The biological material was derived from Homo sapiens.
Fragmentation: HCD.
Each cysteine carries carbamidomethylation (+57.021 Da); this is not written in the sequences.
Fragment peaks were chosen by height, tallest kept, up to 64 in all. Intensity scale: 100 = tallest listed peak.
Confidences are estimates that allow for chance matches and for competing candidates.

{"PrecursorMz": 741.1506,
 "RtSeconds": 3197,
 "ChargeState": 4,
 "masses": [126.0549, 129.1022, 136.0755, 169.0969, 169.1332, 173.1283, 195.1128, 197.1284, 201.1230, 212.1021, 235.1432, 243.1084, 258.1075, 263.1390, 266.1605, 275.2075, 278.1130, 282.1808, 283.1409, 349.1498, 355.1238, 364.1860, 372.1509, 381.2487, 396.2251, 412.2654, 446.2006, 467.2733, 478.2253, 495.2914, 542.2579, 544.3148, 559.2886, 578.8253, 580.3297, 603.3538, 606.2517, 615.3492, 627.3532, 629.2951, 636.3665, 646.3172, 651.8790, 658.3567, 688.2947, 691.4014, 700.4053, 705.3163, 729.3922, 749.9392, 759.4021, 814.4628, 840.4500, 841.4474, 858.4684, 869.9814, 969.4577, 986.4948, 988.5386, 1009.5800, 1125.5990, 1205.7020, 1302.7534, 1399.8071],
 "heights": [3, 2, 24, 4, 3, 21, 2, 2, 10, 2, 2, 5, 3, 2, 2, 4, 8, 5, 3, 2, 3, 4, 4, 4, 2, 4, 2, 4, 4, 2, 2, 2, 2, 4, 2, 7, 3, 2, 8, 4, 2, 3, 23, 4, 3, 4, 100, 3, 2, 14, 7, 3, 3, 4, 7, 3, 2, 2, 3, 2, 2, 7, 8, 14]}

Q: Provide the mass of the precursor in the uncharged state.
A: 2960.573 Da. Working: subtract the proton mass 1.00728 from the m/z, then multiply by 4.

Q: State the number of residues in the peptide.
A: 26 residues long.

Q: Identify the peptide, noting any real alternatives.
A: SLYNPAIVYANQEVPPPVEQQLVHKK
Match probability: 99%

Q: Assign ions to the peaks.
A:
m/z 129.10: y1-H2O
m/z 136.08: immonium Y
m/z 169.10: internal-PA
m/z 169.13: internal-VP-CO
m/z 173.13: a2
m/z 195.11: internal-PP
m/z 197.13: internal-VP
m/z 201.12: b2
m/z 212.10: internal-NP
m/z 235.14: internal-VY-CO
m/z 243.11: internal-NQ
m/z 258.11: internal-QE
m/z 263.14: internal-VY
m/z 266.16: internal-HK
m/z 275.21: y2
m/z 278.11: internal-YN
m/z 282.18: internal-PAI
m/z 283.14: internal-NPA
m/z 349.15: internal-YAN
m/z 364.19: b3
m/z 372.15: internal-NQE
m/z 381.25: internal-PAIV
m/z 396.23: internal-NPAI
m/z 412.27: y3
m/z 446.20: internal-YNPA
m/z 467.27: y12+++
m/z 478.23: b4
m/z 544.31: internal-PAIVY
m/z 603.35: y10++
m/z 615.35: internal-PAIVYA
m/z 629.30: b6-NH3
m/z 646.32: b6
m/z 651.88: y11++
m/z 691.40: y12-H2O++
m/z 700.41: y12++
m/z 749.94: y13++
m/z 759.40: b7
m/z 814.46: y14++
m/z 841.45: b8-NH3
m/z 858.47: b8
m/z 869.98: y15-NH3++
m/z 1009.58: y8
m/z 1205.70: y10
m/z 1302.75: y11
m/z 1399.81: y12

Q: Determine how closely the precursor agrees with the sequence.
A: Theoretical m/z = 741.1513, thus error = -0.9 ppm.

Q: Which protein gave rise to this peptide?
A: Chondroitin sulfate N-acetylgalactosaminyltransferase 2 (CSGALNACT2, Q8N6G5), residues 397 to 422.

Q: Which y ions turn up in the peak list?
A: y2, y3, y8, y10, y11, y12, y13 and y14.